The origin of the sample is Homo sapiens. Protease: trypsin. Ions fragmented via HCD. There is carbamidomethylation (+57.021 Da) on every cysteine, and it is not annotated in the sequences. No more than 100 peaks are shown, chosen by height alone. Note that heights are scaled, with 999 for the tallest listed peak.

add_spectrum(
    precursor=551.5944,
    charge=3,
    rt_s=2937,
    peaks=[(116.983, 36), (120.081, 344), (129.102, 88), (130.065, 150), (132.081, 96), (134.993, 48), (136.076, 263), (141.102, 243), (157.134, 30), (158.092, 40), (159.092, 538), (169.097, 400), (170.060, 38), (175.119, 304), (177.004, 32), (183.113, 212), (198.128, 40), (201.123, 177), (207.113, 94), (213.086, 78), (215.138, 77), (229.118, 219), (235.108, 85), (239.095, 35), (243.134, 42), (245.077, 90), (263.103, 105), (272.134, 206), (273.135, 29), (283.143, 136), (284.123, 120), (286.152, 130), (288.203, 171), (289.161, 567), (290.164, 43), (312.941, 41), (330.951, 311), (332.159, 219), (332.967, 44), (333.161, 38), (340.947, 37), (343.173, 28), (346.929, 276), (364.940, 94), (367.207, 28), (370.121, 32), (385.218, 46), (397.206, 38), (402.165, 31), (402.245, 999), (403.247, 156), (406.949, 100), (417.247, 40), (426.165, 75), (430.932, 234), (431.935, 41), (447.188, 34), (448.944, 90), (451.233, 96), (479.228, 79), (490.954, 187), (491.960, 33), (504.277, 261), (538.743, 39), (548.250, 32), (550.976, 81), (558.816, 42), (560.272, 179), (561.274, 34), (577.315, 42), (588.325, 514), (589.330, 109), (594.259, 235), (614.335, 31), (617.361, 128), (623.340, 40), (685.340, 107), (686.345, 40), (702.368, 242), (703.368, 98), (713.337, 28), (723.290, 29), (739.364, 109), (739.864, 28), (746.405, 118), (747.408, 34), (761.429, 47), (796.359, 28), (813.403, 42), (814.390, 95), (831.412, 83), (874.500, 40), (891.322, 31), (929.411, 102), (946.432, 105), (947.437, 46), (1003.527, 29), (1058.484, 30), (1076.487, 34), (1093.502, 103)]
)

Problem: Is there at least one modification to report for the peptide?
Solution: No, nothing to report.

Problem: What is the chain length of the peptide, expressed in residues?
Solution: Peptide length = 13 residues.

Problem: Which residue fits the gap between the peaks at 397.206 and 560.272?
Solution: The peaks are 163.066 apart, matching tyrosine (Y) with residue mass 163.063.

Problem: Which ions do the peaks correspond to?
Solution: imm. F = 120.081, imm. Y = 136.076, int PA-CO = 141.102, y1-NH3 = 158.092, imm. W = 159.092, int PA = 169.097, y1 = 175.119, a2 = 201.123, int AY-CO = 207.113, int DP = 213.086, b2 = 229.118, int AY = 235.108, int DE = 245.077, int FD = 263.103, y2-NH3 = 272.134, y2-NH3+i = 273.135, int DPA = 284.123, y4-NH3^2 = 286.152, y2 = 289.161, y2+i = 290.164, int PAY = 332.159, int PAY+i = 333.161, y5-NH3^2 = 343.173, y3-NH3 = 385.218, b4 = 397.206, y3 = 402.245, y3+i = 403.247, int YFD = 426.165, int DPAY = 447.188, int PAYF = 479.228, y8-NH3^2 = 538.743, b5 = 560.272, b5+i = 561.274, y4 = 588.325, y4+i = 589.330, int PAYFD = 594.259, y5-NH3 = 685.340, y5-NH3+i = 686.345, y5 = 702.368, y5+i = 703.368, y6-H2O = 813.403, y6-NH3 = 814.390, y6 = 831.412, y7-NH3 = 929.411, y7 = 946.432, y7+i = 947.437, y8-NH3 = 1076.487, y8 = 1093.502

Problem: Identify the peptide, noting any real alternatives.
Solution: IDPAYFDENWLNR
Est. probability: 99%
Other contenders: none in contention

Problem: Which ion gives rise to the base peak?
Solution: m/z 402.245 is y3: the last 3 residues (LNR), charge 1+.

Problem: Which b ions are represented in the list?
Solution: b2, b4 and b5.

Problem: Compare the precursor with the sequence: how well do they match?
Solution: Calculated m/z 551.5950 implies an error of -1.0 ppm.